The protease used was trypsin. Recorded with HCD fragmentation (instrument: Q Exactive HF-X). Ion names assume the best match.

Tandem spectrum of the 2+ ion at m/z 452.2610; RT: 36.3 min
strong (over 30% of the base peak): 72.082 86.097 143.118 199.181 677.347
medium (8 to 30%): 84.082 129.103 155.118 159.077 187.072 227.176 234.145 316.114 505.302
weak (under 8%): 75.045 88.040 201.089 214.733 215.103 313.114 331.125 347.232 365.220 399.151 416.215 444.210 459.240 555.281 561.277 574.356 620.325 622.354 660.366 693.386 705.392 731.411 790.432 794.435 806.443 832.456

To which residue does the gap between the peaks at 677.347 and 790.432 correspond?
Gap 113.085: leucine or isoleucine (L/I), residue mass 113.084.

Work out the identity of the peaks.
234.145 (y2 +SK), 347.232 (y3 +L), 505.302 (y5 +SA), 620.325 (y6 +D), 677.347 (y7 +G), 790.432 (y8 +I), 227.176 (b2 +LI), 129.103 (y1-H2O), 199.181 (a2), 159.077 (internal SA), 331.125 (internal GDSA), 84.082 (K-NH3 immonium), 86.097 (L/I immonium), 88.040 (D immonium)

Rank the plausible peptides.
{"LIGDSALSK": "firm, 99%"}

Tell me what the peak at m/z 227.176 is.
It is b2 at m/z 227.176: the first 2 residues (LI), charge 1+.

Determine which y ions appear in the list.
y2, y3, y5, y6, y7 and y8.

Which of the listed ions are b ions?
b2.